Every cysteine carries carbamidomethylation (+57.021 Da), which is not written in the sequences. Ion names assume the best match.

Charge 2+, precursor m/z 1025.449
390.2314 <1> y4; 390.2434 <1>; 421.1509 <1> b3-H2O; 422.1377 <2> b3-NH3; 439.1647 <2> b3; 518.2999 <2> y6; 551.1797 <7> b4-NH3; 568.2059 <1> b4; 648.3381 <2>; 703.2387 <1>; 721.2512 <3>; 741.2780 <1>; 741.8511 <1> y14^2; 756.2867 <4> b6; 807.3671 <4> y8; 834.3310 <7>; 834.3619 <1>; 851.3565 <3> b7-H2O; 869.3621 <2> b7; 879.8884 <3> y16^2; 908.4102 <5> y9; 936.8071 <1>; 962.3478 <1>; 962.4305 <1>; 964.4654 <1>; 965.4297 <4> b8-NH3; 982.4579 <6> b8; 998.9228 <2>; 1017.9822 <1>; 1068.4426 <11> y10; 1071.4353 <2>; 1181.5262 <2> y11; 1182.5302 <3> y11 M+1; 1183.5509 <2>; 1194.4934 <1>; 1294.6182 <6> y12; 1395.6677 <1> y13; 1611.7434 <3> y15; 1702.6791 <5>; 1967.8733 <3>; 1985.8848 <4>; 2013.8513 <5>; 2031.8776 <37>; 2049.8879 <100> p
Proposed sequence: QYM[Oxidation]ESTLICTCEGASGVK 99%
Modified residues: oxidation on M3
Elemental formula: C83H136N22O32S3
Calculated monoisotopic mass: 2048.8853 Da
Share of listed intensity explained: 67%
Cleavages seen: 11 of 17
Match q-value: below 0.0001
Neutral mass: 2048.883 Da

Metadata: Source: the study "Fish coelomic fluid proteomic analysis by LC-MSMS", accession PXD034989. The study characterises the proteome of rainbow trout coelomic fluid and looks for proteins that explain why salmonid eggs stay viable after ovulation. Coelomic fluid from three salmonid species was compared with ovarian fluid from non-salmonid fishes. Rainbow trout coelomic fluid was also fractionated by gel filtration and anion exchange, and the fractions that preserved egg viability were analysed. Peptides were produced with trypsin as the protease. Instrument of acquisition: timsTOF Pro.